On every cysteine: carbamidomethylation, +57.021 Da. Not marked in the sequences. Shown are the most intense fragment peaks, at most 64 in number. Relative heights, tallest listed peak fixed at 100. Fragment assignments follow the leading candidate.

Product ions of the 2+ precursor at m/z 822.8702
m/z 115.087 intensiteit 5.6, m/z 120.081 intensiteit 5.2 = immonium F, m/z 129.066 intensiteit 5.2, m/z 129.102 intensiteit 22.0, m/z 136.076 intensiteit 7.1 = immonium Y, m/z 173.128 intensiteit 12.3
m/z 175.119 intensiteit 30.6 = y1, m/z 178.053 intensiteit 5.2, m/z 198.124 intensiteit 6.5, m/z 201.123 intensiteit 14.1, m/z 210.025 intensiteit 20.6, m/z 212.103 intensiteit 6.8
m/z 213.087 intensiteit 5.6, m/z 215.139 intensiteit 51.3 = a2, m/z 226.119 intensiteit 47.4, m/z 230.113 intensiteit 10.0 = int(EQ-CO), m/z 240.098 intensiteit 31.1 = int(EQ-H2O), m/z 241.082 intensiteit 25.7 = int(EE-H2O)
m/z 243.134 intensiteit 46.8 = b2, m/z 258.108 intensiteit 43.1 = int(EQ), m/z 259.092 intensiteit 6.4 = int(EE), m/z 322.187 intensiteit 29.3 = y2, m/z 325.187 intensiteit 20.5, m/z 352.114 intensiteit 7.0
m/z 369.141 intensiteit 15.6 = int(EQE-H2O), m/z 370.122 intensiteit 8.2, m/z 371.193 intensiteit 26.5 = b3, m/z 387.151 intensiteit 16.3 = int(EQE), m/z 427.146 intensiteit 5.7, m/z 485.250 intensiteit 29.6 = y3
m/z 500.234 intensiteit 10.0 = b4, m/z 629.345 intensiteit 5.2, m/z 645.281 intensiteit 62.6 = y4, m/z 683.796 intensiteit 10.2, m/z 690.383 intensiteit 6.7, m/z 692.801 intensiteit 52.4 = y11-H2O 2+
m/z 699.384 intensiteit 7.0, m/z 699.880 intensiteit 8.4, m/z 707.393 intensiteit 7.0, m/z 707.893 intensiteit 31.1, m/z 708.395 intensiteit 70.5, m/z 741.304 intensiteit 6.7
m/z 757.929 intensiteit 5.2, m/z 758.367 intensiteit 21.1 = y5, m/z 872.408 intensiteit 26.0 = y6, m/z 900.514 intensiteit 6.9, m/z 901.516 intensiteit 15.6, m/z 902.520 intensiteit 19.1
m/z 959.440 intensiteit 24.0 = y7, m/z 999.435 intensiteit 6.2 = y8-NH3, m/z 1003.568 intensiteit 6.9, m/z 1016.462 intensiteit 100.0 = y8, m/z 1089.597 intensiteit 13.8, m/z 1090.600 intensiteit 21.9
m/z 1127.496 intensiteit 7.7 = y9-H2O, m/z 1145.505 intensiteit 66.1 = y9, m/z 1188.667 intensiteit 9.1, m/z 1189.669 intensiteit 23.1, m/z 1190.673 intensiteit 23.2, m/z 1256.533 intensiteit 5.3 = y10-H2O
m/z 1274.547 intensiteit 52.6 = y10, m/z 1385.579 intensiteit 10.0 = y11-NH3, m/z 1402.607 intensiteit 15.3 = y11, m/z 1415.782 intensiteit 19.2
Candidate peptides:
1. LEQEEGSNICYFR: 99%
Formula: C70H105N19O25S
Precursor mass error: +0.5 ppm
Intensity explained: 62%
Cleavages seen: 11 of 12
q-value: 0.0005
From protein: Fascin-like domain-containing protein (PLOB_00005541, A0ABN8QFW9)
Observed mass: 1643.726 Da

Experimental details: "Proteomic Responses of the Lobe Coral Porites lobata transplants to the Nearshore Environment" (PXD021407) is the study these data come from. Sampled organism(s): Porites lobata. Experimental condition: material: coral fragment; extract: host S9 post-mitochondrial protein fraction, tryptic digest. Digestion: trypsin. Spectra were recorded on Q Exactive using HCD fragmentation.